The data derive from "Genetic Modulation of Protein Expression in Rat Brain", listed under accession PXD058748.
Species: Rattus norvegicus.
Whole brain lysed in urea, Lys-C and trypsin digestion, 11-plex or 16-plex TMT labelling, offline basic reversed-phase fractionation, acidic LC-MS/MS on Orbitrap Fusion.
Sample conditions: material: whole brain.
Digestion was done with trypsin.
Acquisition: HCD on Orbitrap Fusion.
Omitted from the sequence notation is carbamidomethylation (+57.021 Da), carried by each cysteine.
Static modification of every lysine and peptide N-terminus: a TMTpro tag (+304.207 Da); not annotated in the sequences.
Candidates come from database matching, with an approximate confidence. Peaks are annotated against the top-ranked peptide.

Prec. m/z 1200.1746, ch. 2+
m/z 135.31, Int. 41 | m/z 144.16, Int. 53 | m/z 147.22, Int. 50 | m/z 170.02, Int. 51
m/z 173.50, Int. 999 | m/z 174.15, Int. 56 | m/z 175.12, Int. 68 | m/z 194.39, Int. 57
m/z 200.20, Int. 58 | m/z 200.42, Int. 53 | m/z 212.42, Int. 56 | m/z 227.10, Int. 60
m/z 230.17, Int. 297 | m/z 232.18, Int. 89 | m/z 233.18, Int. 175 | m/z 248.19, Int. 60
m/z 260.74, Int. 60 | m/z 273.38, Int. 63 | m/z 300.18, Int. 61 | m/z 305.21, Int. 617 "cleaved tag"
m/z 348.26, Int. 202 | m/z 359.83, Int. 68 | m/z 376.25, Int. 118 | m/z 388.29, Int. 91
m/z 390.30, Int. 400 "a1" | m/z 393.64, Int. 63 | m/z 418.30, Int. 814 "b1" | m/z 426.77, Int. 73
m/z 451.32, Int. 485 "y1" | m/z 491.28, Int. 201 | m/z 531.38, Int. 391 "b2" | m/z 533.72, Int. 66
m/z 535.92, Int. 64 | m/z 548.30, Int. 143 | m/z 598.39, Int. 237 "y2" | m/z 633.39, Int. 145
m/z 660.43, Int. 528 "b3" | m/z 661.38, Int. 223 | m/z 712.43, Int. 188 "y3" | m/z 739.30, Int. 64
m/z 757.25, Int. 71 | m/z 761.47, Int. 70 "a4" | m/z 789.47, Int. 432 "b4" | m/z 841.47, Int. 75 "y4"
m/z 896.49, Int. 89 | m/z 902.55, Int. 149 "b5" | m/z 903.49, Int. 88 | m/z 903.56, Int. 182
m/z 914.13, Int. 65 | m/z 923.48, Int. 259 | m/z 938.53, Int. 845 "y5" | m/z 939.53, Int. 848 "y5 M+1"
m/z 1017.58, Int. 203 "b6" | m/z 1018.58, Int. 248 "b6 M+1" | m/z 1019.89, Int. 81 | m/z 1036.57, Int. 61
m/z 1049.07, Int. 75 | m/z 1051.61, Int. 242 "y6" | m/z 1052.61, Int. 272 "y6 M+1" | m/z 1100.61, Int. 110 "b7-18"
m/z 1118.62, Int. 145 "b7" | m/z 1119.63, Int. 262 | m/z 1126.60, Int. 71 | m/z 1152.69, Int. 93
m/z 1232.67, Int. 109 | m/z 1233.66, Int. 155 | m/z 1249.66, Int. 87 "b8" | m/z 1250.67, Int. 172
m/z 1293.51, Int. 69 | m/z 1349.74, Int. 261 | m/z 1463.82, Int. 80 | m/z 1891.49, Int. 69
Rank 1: ILEEIDTMVLPENFK [0.99]
Calculated monoisotopic mass: 2398.3315 Da
Bond coverage: 14 of 14
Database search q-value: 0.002
Observed mass: 2398.335 Da